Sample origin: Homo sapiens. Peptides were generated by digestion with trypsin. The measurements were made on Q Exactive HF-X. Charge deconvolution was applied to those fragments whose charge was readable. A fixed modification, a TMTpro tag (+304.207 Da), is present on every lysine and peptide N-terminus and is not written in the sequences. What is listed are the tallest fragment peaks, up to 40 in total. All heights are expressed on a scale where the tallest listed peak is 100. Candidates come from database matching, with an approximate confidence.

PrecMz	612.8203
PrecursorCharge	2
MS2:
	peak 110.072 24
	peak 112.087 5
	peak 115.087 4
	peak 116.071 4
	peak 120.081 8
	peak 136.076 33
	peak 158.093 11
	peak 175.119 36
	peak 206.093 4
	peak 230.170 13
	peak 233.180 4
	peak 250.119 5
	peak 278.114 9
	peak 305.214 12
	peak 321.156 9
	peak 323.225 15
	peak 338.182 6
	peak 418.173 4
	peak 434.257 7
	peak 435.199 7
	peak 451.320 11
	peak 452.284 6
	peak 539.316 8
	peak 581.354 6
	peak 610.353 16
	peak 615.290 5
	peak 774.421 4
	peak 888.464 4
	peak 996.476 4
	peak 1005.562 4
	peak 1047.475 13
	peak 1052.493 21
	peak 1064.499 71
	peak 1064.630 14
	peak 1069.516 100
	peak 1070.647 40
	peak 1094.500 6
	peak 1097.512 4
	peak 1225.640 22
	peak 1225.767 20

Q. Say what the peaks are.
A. 175.119 y1, 338.182 y2, 615.290 y4, 452.284 b1, 539.316 b2, 610.353 b3, 158.093 y1-NH3, 321.156 y2-NH3, 435.199 y3-NH3, 112.087 immonium R-NH3, 120.081 immonium F, 136.076 immonium Y, 305.214 cleaved tag

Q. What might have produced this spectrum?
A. FSAYNYR 0.99